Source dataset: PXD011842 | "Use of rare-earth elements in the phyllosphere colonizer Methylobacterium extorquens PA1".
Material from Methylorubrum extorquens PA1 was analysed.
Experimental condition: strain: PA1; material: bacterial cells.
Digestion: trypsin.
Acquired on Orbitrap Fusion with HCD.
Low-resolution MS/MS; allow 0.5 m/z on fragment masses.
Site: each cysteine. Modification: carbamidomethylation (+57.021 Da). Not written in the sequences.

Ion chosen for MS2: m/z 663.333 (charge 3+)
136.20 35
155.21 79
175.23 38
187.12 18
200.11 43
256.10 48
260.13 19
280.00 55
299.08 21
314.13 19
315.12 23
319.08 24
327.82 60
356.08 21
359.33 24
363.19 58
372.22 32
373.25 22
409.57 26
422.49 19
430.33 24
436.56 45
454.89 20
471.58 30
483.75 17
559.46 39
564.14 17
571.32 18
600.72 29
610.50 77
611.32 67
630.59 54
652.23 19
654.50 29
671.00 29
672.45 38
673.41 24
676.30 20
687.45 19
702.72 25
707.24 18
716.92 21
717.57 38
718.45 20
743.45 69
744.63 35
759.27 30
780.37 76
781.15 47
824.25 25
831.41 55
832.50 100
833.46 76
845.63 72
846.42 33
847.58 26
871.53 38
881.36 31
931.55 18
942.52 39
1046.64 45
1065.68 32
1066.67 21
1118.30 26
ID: RQASQTAQADVDSAEAALR
Match confidence: very strong
Other contenders: none close
Elemental formula: C79H134N28O32
Monoisotopic mass: 1986.9719 Da
Explained intensity: 33%
Peak identities: 832.50 y8+; 743.45 b7+; 630.59 y6+; 1046.64 y10+; 436.56 b8++; 942.52 b9+; 559.46 y5+; 175.23 y1+; 871.53 b8+; 672.45 b6+; 717.57 y7+; 744.63 b7+ M+1; 372.22 b7++; 671.00 b13-H2O++; 654.50 b6-H2O+; 359.33 y3+; 430.33 y4+; 718.45 y7+ M+1; 571.32 b5+; 931.55 y9+